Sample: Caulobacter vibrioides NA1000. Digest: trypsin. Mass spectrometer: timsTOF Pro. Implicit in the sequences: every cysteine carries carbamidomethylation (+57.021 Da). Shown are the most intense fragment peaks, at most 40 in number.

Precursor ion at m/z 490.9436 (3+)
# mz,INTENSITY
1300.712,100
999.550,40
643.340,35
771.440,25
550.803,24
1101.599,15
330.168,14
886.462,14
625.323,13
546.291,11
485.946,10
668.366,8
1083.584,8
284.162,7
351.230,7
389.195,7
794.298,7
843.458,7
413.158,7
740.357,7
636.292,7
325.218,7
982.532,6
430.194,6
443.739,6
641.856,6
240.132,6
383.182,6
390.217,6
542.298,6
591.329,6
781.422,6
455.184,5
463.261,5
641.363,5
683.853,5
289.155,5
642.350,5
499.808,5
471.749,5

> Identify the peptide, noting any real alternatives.
GISLTLDKPVDGQK [99%]

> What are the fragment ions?
y5	546.291
y6	643.340
y7	771.440
y8	886.462
y8²⁺	443.739
y9	999.550
y10²⁺	550.803
y12	1300.712
y4-NH3	430.194
y6-H2O	625.323
y9-NH3	982.532
y10-NH3	1083.584
y10-NH3²⁺	542.298
y12-H2O²⁺	641.856
y12-NH3²⁺	642.350
b3-H2O	240.132
TLD internal	330.168